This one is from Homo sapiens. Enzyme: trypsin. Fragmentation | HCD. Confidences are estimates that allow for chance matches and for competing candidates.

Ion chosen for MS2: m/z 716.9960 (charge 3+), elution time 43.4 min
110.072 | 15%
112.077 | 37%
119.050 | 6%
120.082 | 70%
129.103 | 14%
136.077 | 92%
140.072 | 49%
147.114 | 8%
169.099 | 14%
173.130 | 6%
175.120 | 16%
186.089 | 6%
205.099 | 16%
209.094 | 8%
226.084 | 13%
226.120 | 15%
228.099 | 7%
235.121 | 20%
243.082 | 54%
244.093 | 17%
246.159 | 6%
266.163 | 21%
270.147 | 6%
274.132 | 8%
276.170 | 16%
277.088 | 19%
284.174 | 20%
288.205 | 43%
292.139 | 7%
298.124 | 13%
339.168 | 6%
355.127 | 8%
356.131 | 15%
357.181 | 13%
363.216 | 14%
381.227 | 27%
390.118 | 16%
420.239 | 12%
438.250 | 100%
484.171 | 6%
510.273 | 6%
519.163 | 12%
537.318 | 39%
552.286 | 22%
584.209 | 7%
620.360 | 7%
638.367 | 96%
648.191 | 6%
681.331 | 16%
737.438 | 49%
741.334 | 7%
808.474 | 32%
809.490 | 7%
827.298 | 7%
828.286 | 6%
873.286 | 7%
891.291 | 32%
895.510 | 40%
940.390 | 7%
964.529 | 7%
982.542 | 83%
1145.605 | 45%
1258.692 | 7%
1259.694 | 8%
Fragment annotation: immonium H at 110.072, y1-H2O at 129.103, immonium Y at 136.077, y1 at 147.114, internal-PH at 235.121, y2-H2O at 266.163, y2 at 284.174, y3-H2O at 363.216, y3 at 381.227, y4-H2O at 420.239, y4 at 438.250, y5 at 537.318, y6-H2O at 620.360, y6 at 638.367, y7 at 737.438, y8 at 808.474, b7-H2O at 873.286, b7 at 891.291, y9 at 895.510, y10-H2O at 964.529, y10 at 982.542, y11 at 1145.605, y12 at 1258.692, y12 isotope at 1259.694
Assignment: PC(cam)MEEN(deam)ELYSSAVTVGPHK - very high, 99%
Elemental formula: C91H141N23O33S2 | Mass error: +7.4 ppm | Explained intensity: 56% | Bonds covered: 12 of 18 | Organism: Homo sapiens | Neutral mass: 2147.966 Da